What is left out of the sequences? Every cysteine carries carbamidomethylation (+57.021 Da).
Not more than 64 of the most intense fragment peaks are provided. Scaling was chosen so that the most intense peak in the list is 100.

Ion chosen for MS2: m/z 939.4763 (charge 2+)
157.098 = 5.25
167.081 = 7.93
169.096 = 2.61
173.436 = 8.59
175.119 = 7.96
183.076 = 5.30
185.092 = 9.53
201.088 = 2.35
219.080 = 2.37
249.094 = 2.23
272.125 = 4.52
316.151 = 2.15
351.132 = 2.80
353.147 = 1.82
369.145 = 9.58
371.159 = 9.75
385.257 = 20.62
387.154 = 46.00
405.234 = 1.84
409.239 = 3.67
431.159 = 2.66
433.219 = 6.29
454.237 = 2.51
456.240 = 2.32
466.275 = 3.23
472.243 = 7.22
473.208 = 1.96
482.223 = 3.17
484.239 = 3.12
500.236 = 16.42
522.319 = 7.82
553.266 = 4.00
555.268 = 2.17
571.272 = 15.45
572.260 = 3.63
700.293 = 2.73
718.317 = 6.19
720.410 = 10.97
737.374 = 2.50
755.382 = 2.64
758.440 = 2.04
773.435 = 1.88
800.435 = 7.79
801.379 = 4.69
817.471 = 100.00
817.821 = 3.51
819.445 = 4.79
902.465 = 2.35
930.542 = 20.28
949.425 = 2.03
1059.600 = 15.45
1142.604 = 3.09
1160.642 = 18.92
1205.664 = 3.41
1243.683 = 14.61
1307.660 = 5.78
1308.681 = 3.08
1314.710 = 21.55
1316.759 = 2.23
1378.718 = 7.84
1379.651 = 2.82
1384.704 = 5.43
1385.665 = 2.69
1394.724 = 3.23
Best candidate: (ac)-AASDIAM(ox)TELPPTHPIR
Confidence: 0.90
Mods: acetylation on the N-terminus and oxidation on M7 | Formula: C81H132N22O27S | Monoisotopic mass: 1876.9353 Da | Bond coverage: 13 of 16 | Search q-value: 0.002 | Source protein: 14-3-3 protein epsilon (Ywhae, P62259) | Precursor neutral mass: 1876.938 Da
What each peak is: y1 = 175.12, y3 = 385.26, y4 = 522.32, y6 = 720.41, y7 = 817.47, y8 = 930.54, y9 = 1059.60, y10 = 1160.64, y11 = 1307.66, y12 = 1378.72, b2 = 185.09, b3 = 272.13, b4 = 387.15, b5 = 500.24, b6 = 571.27, b7 = 718.32, y7-NH3 = 800.44, y11-CH4SO = 1243.68, y12-CH4SO = 1314.71, b2-H2O = 167.08, b4-H2O = 369.15, b5-H2O = 482.22, b6-H2O = 553.27, b7-H2O = 700.29, a2 = 157.10, a5 = 472.24, internal AM(ox) = 219.08, internal SDI = 316.15, internal PPTH = 433.22

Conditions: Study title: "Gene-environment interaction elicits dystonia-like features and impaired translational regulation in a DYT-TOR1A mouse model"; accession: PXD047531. organism=Mus musculus. The study tests whether a peripheral nerve crush injury triggers dystonia-like movement in mice carrying the DYT-TOR1A knock-in mutation, compared with wild-type mice. Cortex, striatum and cerebellum from injured and naive animals were profiled by proteomics as part of a multi-omic analysis. The sample: material: cerebral cortex; treatment: naive (no nerve injury); fraction: 5. The digestion used trypsin. Peptides were fragmented with HCD and the spectra were recorded on Orbitrap Fusion.